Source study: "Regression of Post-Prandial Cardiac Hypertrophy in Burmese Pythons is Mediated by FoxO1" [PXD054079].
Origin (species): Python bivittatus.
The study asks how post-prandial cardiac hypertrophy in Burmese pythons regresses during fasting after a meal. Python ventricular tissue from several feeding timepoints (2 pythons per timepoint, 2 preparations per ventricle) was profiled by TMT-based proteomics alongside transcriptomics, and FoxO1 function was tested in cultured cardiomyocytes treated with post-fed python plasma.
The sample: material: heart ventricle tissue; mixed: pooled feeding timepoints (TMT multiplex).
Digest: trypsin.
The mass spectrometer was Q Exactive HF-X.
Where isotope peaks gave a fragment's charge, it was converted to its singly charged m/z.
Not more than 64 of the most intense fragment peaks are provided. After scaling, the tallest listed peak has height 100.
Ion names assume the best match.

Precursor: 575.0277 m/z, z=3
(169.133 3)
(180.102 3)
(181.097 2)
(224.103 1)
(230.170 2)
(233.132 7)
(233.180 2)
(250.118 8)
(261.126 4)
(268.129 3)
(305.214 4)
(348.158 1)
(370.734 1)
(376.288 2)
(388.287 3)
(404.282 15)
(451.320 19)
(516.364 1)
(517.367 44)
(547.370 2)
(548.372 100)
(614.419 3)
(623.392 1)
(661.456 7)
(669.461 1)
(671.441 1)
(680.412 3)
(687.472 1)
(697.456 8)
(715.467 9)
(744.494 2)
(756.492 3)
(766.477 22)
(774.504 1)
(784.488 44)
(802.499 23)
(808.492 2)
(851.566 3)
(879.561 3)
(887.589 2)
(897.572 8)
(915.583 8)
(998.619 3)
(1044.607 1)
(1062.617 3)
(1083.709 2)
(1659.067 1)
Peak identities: 233.132 int LM(+15.99)-CO; 261.126 int LM(+15.99); 305.214 tag ion; 348.158 int SLM(+15.99); 376.288 a1; 404.282 b1; 451.320 y1; 517.367 b2; 548.372 y2; 614.419 b3; 661.456 y3; 687.472 a4; 697.456 b4-H2O; 715.467 b4; 744.494 y4-CH4SO; 774.504 a5; 784.488 b5-H2O; 802.499 b5; 808.492 y4; 887.589 a6; 897.572 b6-H2O; 915.583 b6; 998.619 b7-CH4SO; 1044.607 b7-H2O; 1062.617 b7
Ranked matches:
1) (+304.21)-VLPTSLM(+15.99)LPK(+304.21) (prob. 99%)
Modifications: a TMTpro tag on the N-terminus, oxidation on M7 and a TMTpro tag on K10
Formula: C67[13C]14H141N13[15N]4O20S
Calculated mass: 1722.0611 Da
Mass error: +0.1 ppm
Bond coverage: 9 of 9
Species: Python bivittatus
Neutral mass: 1722.061 Da